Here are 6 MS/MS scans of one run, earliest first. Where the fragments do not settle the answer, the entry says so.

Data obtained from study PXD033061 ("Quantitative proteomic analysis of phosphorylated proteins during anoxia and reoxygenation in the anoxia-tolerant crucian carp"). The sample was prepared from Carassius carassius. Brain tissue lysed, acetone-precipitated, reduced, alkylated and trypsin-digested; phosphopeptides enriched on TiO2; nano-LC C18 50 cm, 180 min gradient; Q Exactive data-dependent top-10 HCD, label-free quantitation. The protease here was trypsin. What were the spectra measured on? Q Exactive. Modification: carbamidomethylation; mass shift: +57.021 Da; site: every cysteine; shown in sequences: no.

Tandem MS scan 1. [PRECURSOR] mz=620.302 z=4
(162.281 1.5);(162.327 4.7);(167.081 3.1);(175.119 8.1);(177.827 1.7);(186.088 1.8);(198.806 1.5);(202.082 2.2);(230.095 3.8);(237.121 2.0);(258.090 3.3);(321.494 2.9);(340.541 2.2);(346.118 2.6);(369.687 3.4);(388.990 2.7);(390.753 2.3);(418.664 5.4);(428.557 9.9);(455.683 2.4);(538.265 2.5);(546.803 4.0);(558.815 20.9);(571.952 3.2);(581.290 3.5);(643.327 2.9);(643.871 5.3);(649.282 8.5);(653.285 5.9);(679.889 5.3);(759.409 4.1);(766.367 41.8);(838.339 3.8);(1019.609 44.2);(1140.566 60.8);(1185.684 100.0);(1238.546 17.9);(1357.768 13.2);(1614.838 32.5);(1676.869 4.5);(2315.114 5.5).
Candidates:
  GQCVHALPCATPS(ph)PPTARPPKR - fairly high, 85%
  GQCVHALPCAT(ph)PSPPTARPPKR - very low, 5%
The fragments leave the site open.
Calculated monoisotopic mass: 2477.1821 Da
Share of listed intensity explained: 61%
What each peak is (best match):
  175.119 y1
  186.088 b2
  230.095 int PC-28
  258.090 int PC
  340.541 y9(3+)
  346.118 b3
  428.557 y11(3+)
  643.871 y12-98(2+)
  653.285 b6
  759.409 y14-98(2+)
  766.367 b7
  1019.609 y9
  1185.684 y11-98
  1357.768 y13-98
  1614.838 y15-98

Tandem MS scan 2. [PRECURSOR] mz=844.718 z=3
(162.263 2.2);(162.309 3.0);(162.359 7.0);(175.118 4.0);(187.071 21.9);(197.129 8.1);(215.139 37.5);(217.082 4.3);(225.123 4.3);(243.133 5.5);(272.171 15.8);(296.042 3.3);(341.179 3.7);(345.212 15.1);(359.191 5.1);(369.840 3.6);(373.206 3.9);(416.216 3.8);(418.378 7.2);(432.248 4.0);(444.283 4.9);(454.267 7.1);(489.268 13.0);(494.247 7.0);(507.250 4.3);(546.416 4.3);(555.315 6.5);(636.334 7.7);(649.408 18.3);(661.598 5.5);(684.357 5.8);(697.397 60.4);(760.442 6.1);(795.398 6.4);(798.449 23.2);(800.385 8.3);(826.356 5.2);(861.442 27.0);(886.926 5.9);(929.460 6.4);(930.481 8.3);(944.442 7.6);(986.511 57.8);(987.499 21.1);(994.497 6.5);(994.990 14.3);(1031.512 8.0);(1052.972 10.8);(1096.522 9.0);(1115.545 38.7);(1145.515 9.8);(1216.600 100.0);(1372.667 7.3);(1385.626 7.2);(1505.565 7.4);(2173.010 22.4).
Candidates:
  EIGESETEGKTEITS(ph)PQFGSPTK - medium, 80%
  EIGESETEGKTEIT(ph)SPQFGSPTK - very low, 5%
The fragments leave the site open.
What each peak is (best match):
  215.139 a2
  225.123 b2-18
  243.133 b2
  341.179 int KTE-18
  345.212 y3
  359.191 int KTE
  416.216 int TEGK
  432.248 y4
  489.268 y5
  636.334 y6
  861.442 y8
  930.481 y9-98
  944.442 y17(2+)
  1031.512 y10-98
  1096.522 y21-98(2+)
  1145.515 y21(2+)
  1385.626 b13-18
Probable co-eluting peptide: LTTGVTEGMTPTAGVPR (2+), giving y1 175.118, y2 272.171, b4 373.206, y7 697.397, y8 798.449, y10 986.511, y11 1115.545, y12 1216.600

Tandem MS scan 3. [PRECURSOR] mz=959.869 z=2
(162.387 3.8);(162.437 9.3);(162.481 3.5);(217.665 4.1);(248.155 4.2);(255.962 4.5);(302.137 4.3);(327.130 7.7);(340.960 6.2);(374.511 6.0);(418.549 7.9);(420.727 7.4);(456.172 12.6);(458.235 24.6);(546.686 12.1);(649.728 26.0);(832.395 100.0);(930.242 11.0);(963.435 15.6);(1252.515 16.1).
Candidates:
  S(ph)QEELCEMPGGYPGER - fairly high, 90%
Calculated monoisotopic mass: 1917.7274 Da
Share of listed intensity explained: 62%
What each peak is:
  327.130 b3-98
  456.172 b4-98
  458.235 y4
  832.395 y8
  963.435 y9
  1252.515 y11

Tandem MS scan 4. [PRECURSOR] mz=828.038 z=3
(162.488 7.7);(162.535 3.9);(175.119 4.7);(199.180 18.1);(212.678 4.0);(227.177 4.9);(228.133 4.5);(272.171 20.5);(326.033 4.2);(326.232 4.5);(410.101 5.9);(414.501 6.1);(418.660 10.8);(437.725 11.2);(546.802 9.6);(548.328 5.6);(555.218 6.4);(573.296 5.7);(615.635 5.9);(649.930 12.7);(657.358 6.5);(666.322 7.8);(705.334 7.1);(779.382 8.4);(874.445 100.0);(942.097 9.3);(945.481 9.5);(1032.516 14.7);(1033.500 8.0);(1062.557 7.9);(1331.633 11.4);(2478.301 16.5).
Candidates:
  S(ph)LPDCPVQGTSDLSAPCDITLR - low, 50%
  SLPDCPVQGTS(ph)DLSAPCDITLR - very low, 25%
  SLPDCPVQGT(ph)SDLSAPCDITLR - very low, 10%
The fragments leave the site open.
What each peak is (best match):
  175.119 y1
  228.133 int VQ
  437.725 y7(2+)
  555.218 b5-98
  573.296 y10(2+)
  874.445 y7
  945.481 y8
  1032.516 y9

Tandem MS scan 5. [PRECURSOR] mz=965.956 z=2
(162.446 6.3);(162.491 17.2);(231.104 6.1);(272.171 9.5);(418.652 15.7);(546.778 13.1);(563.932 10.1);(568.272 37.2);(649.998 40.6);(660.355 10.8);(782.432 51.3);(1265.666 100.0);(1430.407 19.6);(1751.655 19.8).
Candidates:
  SGSVS(ph)PAPGDTLPWNLPR - low, 45%
  S(ph)GSVSPAPGDTLPWNLPR - very low, 10%
The fragments leave the site open.
What each peak is (best match):
  272.171 y2
  568.272 b7-98
  782.432 y6
  1265.666 y11

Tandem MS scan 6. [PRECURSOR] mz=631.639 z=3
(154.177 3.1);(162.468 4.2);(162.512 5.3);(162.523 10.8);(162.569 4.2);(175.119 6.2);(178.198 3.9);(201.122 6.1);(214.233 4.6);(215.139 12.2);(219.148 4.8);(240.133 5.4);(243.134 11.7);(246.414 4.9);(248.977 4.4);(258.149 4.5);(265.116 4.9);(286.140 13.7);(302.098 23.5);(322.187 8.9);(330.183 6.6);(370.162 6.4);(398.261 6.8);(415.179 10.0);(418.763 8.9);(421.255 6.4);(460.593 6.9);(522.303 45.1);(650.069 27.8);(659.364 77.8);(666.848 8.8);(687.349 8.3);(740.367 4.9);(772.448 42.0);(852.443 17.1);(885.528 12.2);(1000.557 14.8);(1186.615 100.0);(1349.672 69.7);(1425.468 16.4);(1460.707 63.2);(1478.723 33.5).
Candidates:
  GDLEEYGEDLLHTVFR - high, 99%
Calculated monoisotopic mass: 1891.8952 Da
Share of listed intensity explained: 77%
What each peak is:
  175.119 y1
  201.122 int TV
  215.139 int LE-28
  243.134 int LE
  258.149 a3
  286.140 b3
  302.098 int GED
  322.187 y2
  330.183 y5(2+)
  415.179 b4
  421.255 y3
  522.303 y4
  659.364 y5
  772.448 y6
  885.528 y7
  1000.557 y8
  1186.615 y10
  1349.672 y11
  1460.707 y12-18
  1478.723 y12